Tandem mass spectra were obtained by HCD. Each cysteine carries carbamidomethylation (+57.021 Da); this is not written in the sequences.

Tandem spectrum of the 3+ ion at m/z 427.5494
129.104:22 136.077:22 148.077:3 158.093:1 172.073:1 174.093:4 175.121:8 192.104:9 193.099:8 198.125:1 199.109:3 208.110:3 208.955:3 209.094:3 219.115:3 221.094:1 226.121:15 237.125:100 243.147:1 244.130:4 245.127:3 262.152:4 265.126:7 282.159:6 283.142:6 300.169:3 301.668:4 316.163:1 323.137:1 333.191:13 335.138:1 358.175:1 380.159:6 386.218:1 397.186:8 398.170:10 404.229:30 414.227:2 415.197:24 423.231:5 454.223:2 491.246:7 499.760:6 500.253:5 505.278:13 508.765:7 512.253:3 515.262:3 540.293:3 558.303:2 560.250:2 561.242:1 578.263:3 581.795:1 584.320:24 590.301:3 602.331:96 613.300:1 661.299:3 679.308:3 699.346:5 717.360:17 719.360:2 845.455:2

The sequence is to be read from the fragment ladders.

Precursor neutral mass is 1279.626 Da (m/z 427.5494, charge state 3+).

y series, C-terminal residue first, counted from water plus a proton (19.018):
y1 175.121: +156.103 = R
y2 262.152: +87.031 = S
y3 333.191: +71.039 = A
y4 404.229: +71.038 = A
y5 505.278: +101.049 = T
y6 602.331: +97.053 = P
y7 717.360: +115.029 = D
y8 845.455: +128.095 = K
The last y ion falls 435.18 short of MH+, which corresponds to a gap that this step does not resolve

Partial sequence: <435.18>KDPTAASR.

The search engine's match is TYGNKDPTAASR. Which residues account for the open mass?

435.18: TYGN, 435.175 by calculation
Whole peptide: calculated 1279.616 Da, measured 1279.626.

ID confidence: almost certain
Fragment matches: 136.08 = imm Y, 158.09 = y1-NH3, 172.07 = int(GN), 175.12 = y1, 193.10 = int(YG-CO), 199.11 = int(PT), 221.09 = int(YG), 237.13 = a2, 243.15 = int(NK), 244.13 = int(KD), 245.13 = y2-NH3, 262.15 = y2, 300.17 = int(GNK), 301.67 = y6 2+, 316.16 = y3-NH3, 333.19 = y3, 335.14 = int(YGN), 358.18 = int(NKD), 386.22 = y4-H2O, 404.23 = y4, 414.23 = y8-H2O 2+, 415.20 = int(GNKD), 423.23 = y8 2+, 499.76 = y10-H2O 2+, 500.25 = y10-NH3 2+, 505.28 = y5, 508.77 = y10 2+, 584.32 = y6-H2O, 590.30 = y11 2+, 602.33 = y6, 661.30 = b6-H2O, 679.31 = b6, 699.35 = y7-H2O, 717.36 = y7, 845.46 = y8